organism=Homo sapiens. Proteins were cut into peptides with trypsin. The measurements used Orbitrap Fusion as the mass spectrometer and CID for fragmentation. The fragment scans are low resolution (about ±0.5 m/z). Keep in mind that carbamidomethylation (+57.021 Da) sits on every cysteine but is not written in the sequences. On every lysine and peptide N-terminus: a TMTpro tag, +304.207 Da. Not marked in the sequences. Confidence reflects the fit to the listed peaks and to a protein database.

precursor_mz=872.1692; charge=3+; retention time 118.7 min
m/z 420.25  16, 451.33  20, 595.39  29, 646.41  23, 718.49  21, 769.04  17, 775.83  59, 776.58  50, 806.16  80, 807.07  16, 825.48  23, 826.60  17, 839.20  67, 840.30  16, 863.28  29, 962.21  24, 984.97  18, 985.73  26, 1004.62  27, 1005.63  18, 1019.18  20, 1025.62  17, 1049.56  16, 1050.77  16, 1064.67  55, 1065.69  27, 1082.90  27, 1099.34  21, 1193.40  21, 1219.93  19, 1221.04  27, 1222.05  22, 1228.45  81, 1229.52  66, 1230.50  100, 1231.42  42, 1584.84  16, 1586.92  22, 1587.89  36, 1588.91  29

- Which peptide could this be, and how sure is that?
    ILDENDNKPQFLQK (prob. 0.99)

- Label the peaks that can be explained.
  420.25 y4 2+
451.33 y1
646.41 b3
775.83 b8 2+
806.16 y8 2+
962.21 b11 2+
984.97 y11 2+
1004.62 b6
1005.63 b6 isotope
1064.67 y6
1065.69 y6 isotope
1082.90 b13 2+
1099.34 y13 2+

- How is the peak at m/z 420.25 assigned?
  That peak, m/z 420.25, is y4 2+: the last 4 residues (FLQK), charge 2+.

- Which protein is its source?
  Protocadherin Fat 1 (FAT1, Q14517), residues 1235 to 1248.

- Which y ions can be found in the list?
  y1, y4, y6, y8, y11 and y13.

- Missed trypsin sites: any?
  No, none.